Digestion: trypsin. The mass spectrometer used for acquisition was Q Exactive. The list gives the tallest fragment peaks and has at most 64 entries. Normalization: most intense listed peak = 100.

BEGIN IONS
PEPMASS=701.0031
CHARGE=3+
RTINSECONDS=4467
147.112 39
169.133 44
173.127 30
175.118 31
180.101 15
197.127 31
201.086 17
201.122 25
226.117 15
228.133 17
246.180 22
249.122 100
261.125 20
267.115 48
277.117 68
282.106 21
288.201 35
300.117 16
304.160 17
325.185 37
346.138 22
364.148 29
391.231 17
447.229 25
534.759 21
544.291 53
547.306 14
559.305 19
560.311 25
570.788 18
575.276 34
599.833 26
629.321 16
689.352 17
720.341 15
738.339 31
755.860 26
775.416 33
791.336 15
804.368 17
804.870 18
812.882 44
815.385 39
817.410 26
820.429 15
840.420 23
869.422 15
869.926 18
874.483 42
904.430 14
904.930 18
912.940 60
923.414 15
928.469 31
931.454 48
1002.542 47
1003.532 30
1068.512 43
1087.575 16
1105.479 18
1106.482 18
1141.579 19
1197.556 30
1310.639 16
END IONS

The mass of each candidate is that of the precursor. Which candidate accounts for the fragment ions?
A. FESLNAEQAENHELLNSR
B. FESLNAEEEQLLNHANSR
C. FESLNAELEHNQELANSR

Option: C; peptide: FESLNAELEHNQELANSR. For the b and y ions, the match counts are 9 for A, 10 for B and 18 for C.

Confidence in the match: 99%
Labelled peaks: 175.118 y1, 249.122 a2, 277.117 b2, 346.138 b3-H2O, 364.148 b3, 447.229 y4, 534.759 y9++, 560.311 y5, 689.352 y6, 720.341 y12++, 755.860 y13++, 804.368 y14-NH3++, 804.870 y14-NH3++ iso1, 812.882 y14++, 817.410 y7, 869.422 y15++, 869.926 y15++ iso1, 904.430 b8, 912.940 y16++, 931.454 y8, 1068.512 y9, 1197.556 y10, 1310.639 y11
Apparently also in the isolation window: DSPVQVEVVSDVK (2+), giving 147.112 y1, 246.180 y2, 300.117 b3, 547.306 y5, 775.416 y7, 874.483 y8, 1002.542 y9